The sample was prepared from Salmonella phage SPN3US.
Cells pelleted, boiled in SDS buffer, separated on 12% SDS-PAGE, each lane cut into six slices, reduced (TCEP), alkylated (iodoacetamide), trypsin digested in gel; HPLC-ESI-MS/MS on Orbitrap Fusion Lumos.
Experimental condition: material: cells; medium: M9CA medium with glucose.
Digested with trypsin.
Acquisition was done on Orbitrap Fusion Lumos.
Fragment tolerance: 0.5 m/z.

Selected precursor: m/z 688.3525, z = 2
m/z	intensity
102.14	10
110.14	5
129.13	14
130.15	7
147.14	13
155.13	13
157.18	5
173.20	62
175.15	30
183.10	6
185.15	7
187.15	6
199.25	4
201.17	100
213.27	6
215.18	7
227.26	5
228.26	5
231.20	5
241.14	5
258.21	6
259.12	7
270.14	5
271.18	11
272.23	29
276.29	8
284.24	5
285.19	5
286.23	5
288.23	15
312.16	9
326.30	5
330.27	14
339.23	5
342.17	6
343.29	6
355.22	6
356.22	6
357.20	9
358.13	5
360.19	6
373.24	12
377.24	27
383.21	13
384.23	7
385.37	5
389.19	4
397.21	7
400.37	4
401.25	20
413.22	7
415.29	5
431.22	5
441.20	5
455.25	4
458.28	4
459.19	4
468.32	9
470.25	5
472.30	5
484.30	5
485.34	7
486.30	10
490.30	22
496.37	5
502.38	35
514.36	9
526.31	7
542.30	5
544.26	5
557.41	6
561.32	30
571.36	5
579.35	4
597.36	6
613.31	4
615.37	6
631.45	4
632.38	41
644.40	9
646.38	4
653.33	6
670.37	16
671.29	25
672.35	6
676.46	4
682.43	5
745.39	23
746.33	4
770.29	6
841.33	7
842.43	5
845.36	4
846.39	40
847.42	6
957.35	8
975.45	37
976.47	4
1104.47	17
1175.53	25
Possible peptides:
#1 AEAEETLAALTEK, 0.99
PTMs: none
Elemental formula: C58H98N14O24
Error: +1.9 ppm
Matched intensity: 53%
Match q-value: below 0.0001
Neutral mass: 1374.690 Da
Order taken from the database: A1-E2
Annotated peaks: 201.17 = b2; 173.20 = a2; 632.38 = y6; 846.39 = y8; 975.45 = y9; 561.32 = y5; 272.23 = b3; 377.24 = y3; 1175.53 = y11; 745.39 = y7; 490.30 = y4; 401.25 = b4; 1104.47 = y10; 129.13 = y1-H2O; 147.14 = y1; 383.21 = b4-H2O; 373.24 = a4 or y7²⁺; 276.29 = y2; 259.12 = y2-NH3; 615.37 = y6-NH3; 258.21 = y2-H2O; 183.10 = b2-H2O; 360.19 = y3-NH3; 847.42 = y8+i; 472.30 = y4-H2O; 631.45 = b6; 976.47 = y9+i; 613.31 = b6-H2O; 746.33 = y7+i